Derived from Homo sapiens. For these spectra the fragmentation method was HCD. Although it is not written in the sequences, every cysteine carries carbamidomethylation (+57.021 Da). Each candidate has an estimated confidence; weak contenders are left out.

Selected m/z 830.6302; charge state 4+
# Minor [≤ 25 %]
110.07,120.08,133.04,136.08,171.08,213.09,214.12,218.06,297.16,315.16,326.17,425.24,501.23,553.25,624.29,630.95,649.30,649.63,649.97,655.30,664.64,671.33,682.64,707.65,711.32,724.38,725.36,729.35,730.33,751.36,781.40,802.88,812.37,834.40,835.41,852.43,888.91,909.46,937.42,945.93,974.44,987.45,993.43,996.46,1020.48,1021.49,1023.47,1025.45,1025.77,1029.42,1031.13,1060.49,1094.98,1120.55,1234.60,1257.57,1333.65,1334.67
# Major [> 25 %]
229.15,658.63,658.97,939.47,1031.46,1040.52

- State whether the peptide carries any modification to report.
  Affirmative: carbamylation on the N-terminus.

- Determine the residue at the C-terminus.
  Residue: leucine or isoleucine (L/I).

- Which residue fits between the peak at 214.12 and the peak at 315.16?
  The observed gap, 101.04, agrees with the residue mass of threonine (T), 101.05.

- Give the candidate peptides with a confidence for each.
  [Carbamyl]-GLTEGLHGFHVHEFGDNTAGCTSAGPHFNPL 99%

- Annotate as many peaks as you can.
  110.07 immonium H, 120.08 immonium F, 133.04 immonium C(cam), 214.12 b2, 218.06 internal GC, 229.15 y2, 297.16 b3-H2O, 315.16 b3, 326.17 y3-NH3, 501.23 b5, 630.95 b17^3, 664.64 b18^3, 724.38 y6, 729.35 b13^2, 781.40 y7, 802.88 b14^2, 835.41 y8-NH3, 852.43 y8, 888.91 b16^2, 937.42 b17-NH3^2, 939.47 y9, 945.93 b17^2, 987.45 b18-H2O^2, 996.46 b18^2, 1031.13 b29^3, 1040.52 y10, 1060.49 b20^2, 1257.57 y12

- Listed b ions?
  b2, b3, b5, b13, b14, b16, b17, b18, b20 and b29.

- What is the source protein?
  Superoxide dismutase [Cu-Zn] (SOD1, P00441), residues 38 to 68.

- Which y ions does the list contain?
  y2, y6, y7, y8, y9, y10 and y12.

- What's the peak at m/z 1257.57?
  The peak at m/z 1257.57 is the ion y12, which here means the last 12 residues (GCTSAGPHFNPL), charge 1+.